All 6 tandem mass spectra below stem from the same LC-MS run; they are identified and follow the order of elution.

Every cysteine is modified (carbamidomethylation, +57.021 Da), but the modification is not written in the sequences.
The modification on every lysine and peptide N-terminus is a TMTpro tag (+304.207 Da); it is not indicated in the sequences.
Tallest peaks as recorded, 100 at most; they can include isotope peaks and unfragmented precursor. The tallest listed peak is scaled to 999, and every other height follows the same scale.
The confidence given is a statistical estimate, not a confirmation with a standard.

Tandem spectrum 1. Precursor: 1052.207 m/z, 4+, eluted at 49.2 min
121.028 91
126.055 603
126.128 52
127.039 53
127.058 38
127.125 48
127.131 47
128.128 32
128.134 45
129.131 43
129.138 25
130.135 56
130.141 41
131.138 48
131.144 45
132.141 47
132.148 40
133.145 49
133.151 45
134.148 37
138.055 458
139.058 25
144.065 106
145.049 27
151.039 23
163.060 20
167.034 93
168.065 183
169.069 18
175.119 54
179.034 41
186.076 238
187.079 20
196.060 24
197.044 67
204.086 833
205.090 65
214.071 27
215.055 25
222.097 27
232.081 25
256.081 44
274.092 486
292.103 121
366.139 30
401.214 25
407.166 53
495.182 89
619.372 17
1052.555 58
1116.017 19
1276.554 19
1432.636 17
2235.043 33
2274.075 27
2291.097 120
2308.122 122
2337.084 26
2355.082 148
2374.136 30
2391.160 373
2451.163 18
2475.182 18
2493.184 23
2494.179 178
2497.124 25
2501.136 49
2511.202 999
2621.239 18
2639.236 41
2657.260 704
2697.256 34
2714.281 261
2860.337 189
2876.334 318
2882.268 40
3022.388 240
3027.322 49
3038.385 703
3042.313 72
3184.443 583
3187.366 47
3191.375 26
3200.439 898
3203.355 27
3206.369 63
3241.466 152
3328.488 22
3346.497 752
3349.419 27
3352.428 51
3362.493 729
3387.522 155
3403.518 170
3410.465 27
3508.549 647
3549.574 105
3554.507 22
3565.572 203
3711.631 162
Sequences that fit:
  GGSLWLN[+1897.6821]CSTNCPRPER (prob. 90%)
Molecular formula: C163[13C]7H274N34[15N]2O82S2; Calculated monoisotopic mass: 4204.7994 Da; Order not fixed by the main ion series: G1-L4, W5-N7, C8-R14, P15-E16
Fragment annotation:
- Y1+, 2511.202
- Y5+, 3200.439
- ox HexNAc, 204.086
- Y1+Fuc+, 2657.260
- Y4+, 3038.385
- ox NeuAc-H2O, 274.092
- ox HexNAc fragment, 138.055
- Y3+, 2876.334
- Y2+, 2714.281
- ox HexNAc-H2O, 186.076
- Y2+Fuc+, 2860.337
- ox HexNAc-2H2O, 168.065
- Y0+, 2308.122
- ox NeuAc, 292.103
- ox HexNAc fragment, 144.065
- ox HexNAc 13C, 205.090
- tag reporter, 130.135
- y1+, 175.119
- tag reporter, 126.128
- tag reporter, 133.145
- tag reporter, 131.138
- tag reporter, 127.125
- tag reporter, 127.131
- tag reporter, 132.141
- tag reporter, 131.144
- tag reporter, 133.151
- tag reporter, 128.134
- tag reporter, 129.131
- tag reporter, 130.141
- tag reporter, 132.148
- tag reporter, 134.148
- tag reporter, 128.128
- ox HexHexNAc, 366.139
- ox HexNAc fragment 13C, 139.058
- y3+, 401.214
- tag reporter, 129.138
- ox HexNAc-H2O 13C, 187.079
- y10+, 1276.554
- ox HexNAc-2H2O 13C, 169.069
- b4+, 619.372

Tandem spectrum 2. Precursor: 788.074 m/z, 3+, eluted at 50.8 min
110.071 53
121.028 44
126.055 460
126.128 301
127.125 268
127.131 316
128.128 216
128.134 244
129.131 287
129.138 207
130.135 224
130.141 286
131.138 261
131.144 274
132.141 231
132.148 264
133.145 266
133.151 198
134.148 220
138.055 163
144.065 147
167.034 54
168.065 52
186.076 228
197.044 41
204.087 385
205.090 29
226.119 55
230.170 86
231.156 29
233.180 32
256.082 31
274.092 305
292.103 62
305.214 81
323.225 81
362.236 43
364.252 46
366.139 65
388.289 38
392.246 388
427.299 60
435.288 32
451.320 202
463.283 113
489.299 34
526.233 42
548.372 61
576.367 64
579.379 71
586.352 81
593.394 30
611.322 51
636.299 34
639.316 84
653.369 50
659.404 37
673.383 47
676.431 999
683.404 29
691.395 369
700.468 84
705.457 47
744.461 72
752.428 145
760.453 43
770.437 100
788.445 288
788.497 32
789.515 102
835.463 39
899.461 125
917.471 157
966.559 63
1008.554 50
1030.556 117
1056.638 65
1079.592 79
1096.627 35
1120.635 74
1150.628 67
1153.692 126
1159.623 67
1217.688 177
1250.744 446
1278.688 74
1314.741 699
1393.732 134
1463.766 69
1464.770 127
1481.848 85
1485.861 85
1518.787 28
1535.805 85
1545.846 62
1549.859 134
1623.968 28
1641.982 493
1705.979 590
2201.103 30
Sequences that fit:
  SPPPSM[+15.9949]LPQK, carrying O-linked sugar of composition HexNAc1Hex1NeuAc1 (+656.228 Da) at an undetermined site (prob. 90%)
Fragment annotation:
- y3+, 676.431
- y9+, 1314.741
- Y0+, 1705.979
- y9-CH4SO+, 1250.744
- b1+, 392.246
- ox HexNAc, 204.087
- tag reporter, 127.131
- ox NeuAc-H2O, 274.092
- tag reporter, 126.128
- tag reporter, 129.131
- tag reporter, 130.141
- tag reporter, 131.144
- tag reporter, 127.125
- tag reporter, 133.145
- tag reporter, 132.148
- tag reporter, 131.138
- tag reporter, 128.134
- tag reporter, 132.141
- ox HexNAc-H2O, 186.076
- tag reporter, 130.135
- tag reporter, 134.148
- tag reporter, 128.128
- tag reporter, 129.138
- y1+, 451.320
- tag reporter, 133.151
- y8+, 1217.688
- ox HexNAc fragment, 138.055
- b6+, 917.471
- ox HexNAc fragment, 144.065
- b5-H2O+, 752.428
- y8-CH4SO+, 1153.692
- b6-H2O+, 899.461
- b7+, 1030.556
- b5+, 770.437
- int. PPPSM[+15.9949]L, 639.316
- intact tag, 305.214
- b3+, 586.352
- y7+, 1120.635
- y2+, 579.379
- y7-CH4SO+, 1056.638
- ox HexHexNAc, 366.139
- b7-CH4SO+, 966.559
- ox NeuAc, 292.103
- int. PQ, 226.119
- ox HexNAc-2H2O, 168.065
- a1+, 364.252
- int. PPPSM[+15.9949], 526.233
- y3-NH3+, 659.404
- b2+, 489.299
- ox HexNAc 13C, 205.090
- b4+, 683.404

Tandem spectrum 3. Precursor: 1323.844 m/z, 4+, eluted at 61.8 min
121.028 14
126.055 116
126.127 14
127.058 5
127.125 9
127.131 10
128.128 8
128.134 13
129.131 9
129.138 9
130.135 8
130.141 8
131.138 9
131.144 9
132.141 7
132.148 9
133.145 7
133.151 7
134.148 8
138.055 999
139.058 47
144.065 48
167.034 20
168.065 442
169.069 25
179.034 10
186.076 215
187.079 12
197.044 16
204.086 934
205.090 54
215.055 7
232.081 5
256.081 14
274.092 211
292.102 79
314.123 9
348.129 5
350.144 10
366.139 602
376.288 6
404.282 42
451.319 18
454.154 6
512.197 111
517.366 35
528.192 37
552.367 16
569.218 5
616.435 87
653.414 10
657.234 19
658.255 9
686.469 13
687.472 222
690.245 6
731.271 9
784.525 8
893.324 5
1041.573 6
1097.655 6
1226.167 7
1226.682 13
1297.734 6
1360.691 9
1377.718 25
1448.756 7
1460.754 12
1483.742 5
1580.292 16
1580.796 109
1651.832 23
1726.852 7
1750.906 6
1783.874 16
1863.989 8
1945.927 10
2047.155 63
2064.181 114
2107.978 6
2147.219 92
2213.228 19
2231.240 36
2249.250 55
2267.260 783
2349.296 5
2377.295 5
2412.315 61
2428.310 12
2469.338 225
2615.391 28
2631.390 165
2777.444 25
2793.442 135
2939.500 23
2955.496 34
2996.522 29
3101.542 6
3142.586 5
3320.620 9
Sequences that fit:
  VLVAPPSEEANTTK plus an N-glycan near 3227 Da; its composition is open, taking the precursor as the M+1 isotope peak (prob. 90%)
Fragment annotation:
- ox HexNAc fragment, 138.055
- ox HexNAc, 204.086
- Y1+, 2267.260
- ox HexHexNAc, 366.139
- ox HexNAc-2H2O, 168.065
- b4+, 687.472
- ox HexNAc-H2O, 186.076
- ox NeuAc-H2O, 274.092
- Y0+, 2064.181
- ox HexHexNAcFuc, 512.197
- b3+, 616.435
- ox NeuAc, 292.102
- ox HexNAc 13C, 205.090
- ox HexNAc fragment, 144.065
- ox HexNAc fragment 13C, 139.058
- b1+, 404.282
- ox Hex2HexNAc, 528.192
- b2+, 517.366
- ox HexNAc-2H2O 13C, 169.069
- y10+, 1377.718
- ox HexHexNAcNeuAc, 657.234
- y1+, 451.319
- y2+, 552.367
- tag reporter, 126.127
- tag reporter, 128.134
- ox HexNAc-H2O 13C, 187.079
- y3+, 653.414
- tag reporter, 127.131
- tag reporter, 129.131
- tag reporter, 129.138
- tag reporter, 131.138
- tag reporter, 132.148
- tag reporter, 131.144
- tag reporter, 127.125
- tag reporter, 130.141
- tag reporter, 130.135
- tag reporter, 134.148
- tag reporter, 128.128
- tag reporter, 132.141
- tag reporter, 133.145
- tag reporter, 133.151

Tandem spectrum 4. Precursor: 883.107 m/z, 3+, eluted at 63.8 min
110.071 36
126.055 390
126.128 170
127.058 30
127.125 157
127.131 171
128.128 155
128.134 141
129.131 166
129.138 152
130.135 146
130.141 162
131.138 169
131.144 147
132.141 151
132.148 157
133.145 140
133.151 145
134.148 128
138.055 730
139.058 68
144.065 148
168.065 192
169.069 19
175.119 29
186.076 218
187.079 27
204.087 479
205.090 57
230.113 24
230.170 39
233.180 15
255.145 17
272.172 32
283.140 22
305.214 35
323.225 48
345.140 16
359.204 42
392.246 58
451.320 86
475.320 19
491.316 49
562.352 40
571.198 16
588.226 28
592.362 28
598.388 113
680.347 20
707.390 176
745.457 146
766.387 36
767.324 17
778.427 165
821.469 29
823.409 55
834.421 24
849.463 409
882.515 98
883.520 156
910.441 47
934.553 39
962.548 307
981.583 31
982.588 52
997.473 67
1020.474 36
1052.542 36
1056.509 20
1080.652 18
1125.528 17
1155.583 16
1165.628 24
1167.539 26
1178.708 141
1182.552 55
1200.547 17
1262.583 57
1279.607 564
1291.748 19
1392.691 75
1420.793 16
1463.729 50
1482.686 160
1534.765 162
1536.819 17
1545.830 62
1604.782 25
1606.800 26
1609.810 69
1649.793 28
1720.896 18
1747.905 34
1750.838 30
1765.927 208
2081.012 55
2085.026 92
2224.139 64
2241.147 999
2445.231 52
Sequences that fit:
  SVTDAALPGQSSGPFYSPR with O-linked sugar of composition HexNAc2 (+406.159 Da); the site is not settled (prob. 90%)
Fragment annotation:
- Y0+, 2241.147
- ox HexNAc fragment, 138.055
- y12+, 1279.607
- ox HexNAc, 204.087
- b6+, 849.463
- b7+, 962.548
- ox HexNAc-H2O, 186.076
- ox HexNAc-2H2O, 168.065
- b4+, 707.390
- tag reporter, 127.131
- tag reporter, 126.128
- tag reporter, 131.138
- tag reporter, 129.131
- b5+, 778.427
- tag reporter, 130.141
- y15+, 1534.765
- tag reporter, 132.148
- tag reporter, 127.125
- tag reporter, 128.128
- tag reporter, 129.138
- tag reporter, 132.141
- ox HexNAc fragment, 144.065
- tag reporter, 131.144
- tag reporter, 130.135
- tag reporter, 133.151
- tag reporter, 128.134
- tag reporter, 133.145
- tag reporter, 134.148
- y13+, 1392.691
- ox HexNAc fragment 13C, 139.058
- y9+, 997.473
- b1+, 392.246
- ox HexNAc 13C, 205.090
- y12-NH3+, 1262.583
- y7+, 823.409
- y11+, 1182.552
- y14+, 1463.729
- b2+, 491.316
- y8+, 910.441
- y3+, 359.204
- a7+, 934.553
- y6+, 766.387
- intact tag, 305.214
- y2+, 272.172
- y17+, 1750.838
- y1+, 175.119
- a6+, 821.469
- y16+, 1649.793
- b3+, 592.362
- ox HexNAc-H2O 13C, 187.079
- int. PGQ, 283.140
- ox HexNAc-2H2O 13C, 169.069
- y2-NH3+, 255.145
- y10+, 1125.528

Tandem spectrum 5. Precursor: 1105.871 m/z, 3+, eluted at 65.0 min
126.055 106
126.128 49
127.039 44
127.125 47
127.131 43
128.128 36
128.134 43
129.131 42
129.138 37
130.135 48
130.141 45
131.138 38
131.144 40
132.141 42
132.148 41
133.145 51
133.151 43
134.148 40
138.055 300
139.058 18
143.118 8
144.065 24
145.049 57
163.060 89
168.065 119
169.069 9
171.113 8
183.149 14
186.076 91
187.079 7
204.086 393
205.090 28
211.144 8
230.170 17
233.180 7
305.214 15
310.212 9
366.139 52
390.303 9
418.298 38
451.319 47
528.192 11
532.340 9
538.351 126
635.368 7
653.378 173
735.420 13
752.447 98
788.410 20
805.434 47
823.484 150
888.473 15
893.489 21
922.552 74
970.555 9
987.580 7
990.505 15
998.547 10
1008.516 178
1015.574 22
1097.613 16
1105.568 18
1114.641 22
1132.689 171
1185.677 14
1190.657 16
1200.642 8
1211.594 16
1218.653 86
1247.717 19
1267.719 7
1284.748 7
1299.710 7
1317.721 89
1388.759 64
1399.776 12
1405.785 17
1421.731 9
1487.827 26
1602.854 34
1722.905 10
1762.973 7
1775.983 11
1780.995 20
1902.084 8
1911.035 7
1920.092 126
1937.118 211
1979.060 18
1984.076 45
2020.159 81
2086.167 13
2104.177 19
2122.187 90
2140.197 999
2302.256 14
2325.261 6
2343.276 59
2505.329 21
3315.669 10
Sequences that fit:
  LN[+1378.4757]GTDPIVAVDSK (prob. 90%)
Molecular formula: C125[13C]14H233N19[15N]4O67; Calculated monoisotopic mass: 3314.5883 Da; Order not fixed by the main ion series: G3-T4, P6-I7
Fragment annotation:
- Y1+, 2140.197
- ox HexNAc, 204.086
- ox HexNAc fragment, 138.055
- Y0+, 1937.118
- y3+, 653.378
- y8+, 1132.689
- y5+, 823.484
- y2+, 538.351
- ox HexNAc-2H2O, 168.065
- y4+, 752.447
- ox HexNAc-H2O, 186.076
- y6+, 922.552
- y11-NH3+, 1388.759
- Y2+, 2343.276
- ox HexHexNAc, 366.139
- tag reporter, 133.145
- tag reporter, 126.128
- tag reporter, 130.135
- tag reporter, 127.125
- y1+, 451.319
- b5+, 805.434
- tag reporter, 130.141
- tag reporter, 128.134
- tag reporter, 127.131
- tag reporter, 133.151
- tag reporter, 132.141
- tag reporter, 129.131
- tag reporter, 132.148
- tag reporter, 131.144
- tag reporter, 134.148
- tag reporter, 131.138
- b1+, 418.298
- tag reporter, 129.138
- tag reporter, 128.128
- ox HexNAc 13C, 205.090
- ox HexNAc fragment, 144.065
- b8+, 1114.641
- b7+, 1015.574
- Y3+, 2505.329
- b5-NH3+, 788.410
- y9+, 1247.717
- ox HexNAc fragment 13C, 139.058
- y11+, 1405.785
- b8-NH3+, 1097.613
- intact tag, 305.214
- int. PI-CO, 183.149
- b9+, 1185.677
- y4-NH3+, 735.420
- b11+, 1399.776
- ox Hex2HexNAc, 528.192
- b7-NH3+, 998.547
- ox HexNAc-2H2O 13C, 169.069
- int. PIV, 310.212
- int. VA-CO, 143.118
- int. VA, 171.113
- int. PI, 211.144
- ox HexNAc-H2O 13C, 187.079
- y3-H2O+, 635.368
- a7+, 987.580

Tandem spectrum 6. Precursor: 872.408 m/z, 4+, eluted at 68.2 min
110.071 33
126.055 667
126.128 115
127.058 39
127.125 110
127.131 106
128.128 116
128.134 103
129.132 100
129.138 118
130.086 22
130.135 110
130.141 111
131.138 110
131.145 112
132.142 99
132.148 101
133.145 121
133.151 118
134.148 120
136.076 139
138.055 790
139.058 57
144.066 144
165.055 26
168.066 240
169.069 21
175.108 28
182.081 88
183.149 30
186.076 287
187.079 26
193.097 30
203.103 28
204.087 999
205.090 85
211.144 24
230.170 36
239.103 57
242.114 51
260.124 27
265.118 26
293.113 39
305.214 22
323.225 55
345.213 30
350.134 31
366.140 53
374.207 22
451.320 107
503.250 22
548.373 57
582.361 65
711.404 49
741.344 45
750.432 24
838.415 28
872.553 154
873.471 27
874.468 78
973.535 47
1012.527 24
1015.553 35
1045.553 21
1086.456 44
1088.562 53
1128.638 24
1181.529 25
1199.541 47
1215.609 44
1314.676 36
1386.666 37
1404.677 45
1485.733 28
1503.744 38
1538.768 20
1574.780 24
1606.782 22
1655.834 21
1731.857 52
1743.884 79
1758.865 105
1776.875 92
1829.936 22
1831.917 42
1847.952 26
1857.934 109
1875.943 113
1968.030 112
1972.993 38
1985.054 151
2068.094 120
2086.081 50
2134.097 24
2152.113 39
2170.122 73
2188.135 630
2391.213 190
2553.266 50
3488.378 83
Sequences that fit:
  TN[+1501.5553]YTIDVYEMK (prob. 90%)
Molecular formula: C135[13C]14H238N20[15N]4O67S; Calculated monoisotopic mass: 3485.6026 Da; Order not fixed by the main ion series: T1-I5
Fragment annotation:
- ox HexNAc, 204.087
- ox HexNAc fragment, 138.055
- Y1+, 2188.135
- ox HexNAc-H2O, 186.076
- ox HexNAc-2H2O, 168.066
- Y2+, 2391.213
- Y0+, 1985.054
- ox HexNAc fragment, 144.066
- Imm-Y, 136.076
- tag reporter, 133.145
- tag reporter, 134.148
- tag reporter, 129.138
- tag reporter, 133.151
- tag reporter, 128.128
- tag reporter, 126.128
- tag reporter, 131.145
- tag reporter, 130.141
- tag reporter, 127.125
- tag reporter, 130.135
- tag reporter, 131.138
- y1+, 451.320
- tag reporter, 127.131
- tag reporter, 128.134
- tag reporter, 132.148
- tag reporter, 129.132
- tag reporter, 132.142
- ox HexNAc 13C, 205.090
- y4+, 874.468
- y2+, 582.361
- ox HexNAc fragment 13C, 139.058
- y6+, 1088.562
- ox HexHexNAc, 366.140
- Y3+, 2553.266
- y3+, 711.404
- y5+, 973.535
- int. YE, 293.113
- b9-NH3+, 1386.666
- ox HexNAc-H2O 13C, 187.079
- int. YT, 265.118
- b6+, 1012.527
- intact tag, 305.214
- ox HexNAc-2H2O 13C, 169.069

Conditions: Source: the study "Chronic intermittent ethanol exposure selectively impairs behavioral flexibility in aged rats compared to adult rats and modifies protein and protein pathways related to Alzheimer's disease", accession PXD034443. Species of origin: Rattus norvegicus. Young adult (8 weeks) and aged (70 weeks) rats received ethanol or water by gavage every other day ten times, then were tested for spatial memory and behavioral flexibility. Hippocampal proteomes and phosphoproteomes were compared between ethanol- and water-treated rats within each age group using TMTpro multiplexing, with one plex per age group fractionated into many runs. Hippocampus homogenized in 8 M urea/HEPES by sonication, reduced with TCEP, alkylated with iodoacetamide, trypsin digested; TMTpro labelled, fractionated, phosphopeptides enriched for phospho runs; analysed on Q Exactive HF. Sample details: material: hippocampus; time: young adult (8 weeks old at start); tmt mix: ethanol gavage and water gavage rats; fraction: 23. enzyme=trypsin. Instrument: Q Exactive HF.